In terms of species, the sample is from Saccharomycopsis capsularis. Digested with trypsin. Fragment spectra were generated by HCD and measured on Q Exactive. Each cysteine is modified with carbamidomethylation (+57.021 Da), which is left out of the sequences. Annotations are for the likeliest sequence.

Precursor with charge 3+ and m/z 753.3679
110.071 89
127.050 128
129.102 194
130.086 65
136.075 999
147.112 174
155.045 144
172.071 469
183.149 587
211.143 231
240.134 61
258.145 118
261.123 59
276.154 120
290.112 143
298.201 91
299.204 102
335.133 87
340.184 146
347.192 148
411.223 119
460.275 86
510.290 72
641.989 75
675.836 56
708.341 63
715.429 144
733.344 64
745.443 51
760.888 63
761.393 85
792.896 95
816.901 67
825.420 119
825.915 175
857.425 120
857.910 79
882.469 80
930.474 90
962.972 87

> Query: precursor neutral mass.
The m/z less the proton mass (1.00728), all multiplied by 3, is 2257.082 Da.

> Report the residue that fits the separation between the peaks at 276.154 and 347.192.
It works out to 71.038, which fits alanine (A) (residue mass 71.037).

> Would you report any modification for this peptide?
Yes, the peptide is modified: oxidation on M10 and oxidation on M11.

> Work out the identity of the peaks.
110.071 imm H, 129.102 y1-18, 130.086 y1-17, 136.075 imm Y, 147.112 y1, 155.045 b2-17, 172.071 b2, 183.149 int(PI-28), 211.143 int(PI), 258.145 y2-18, 261.123 int(YP), 276.154 y2, 335.133 b3, 340.184 int(PIE), 347.192 y3, 411.223 int(PIEA), 460.275 y4, 510.290 y9^2, 641.989 y17^3, 745.443 y7, 792.896 y14^2, 825.420 y15-64^2, 825.915 y15-64^2 iso1, 857.425 y15^2

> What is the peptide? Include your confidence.
GNYPIEAVTM[+15.9949]M[+15.9949]HHTALLAEK
Confidence: firm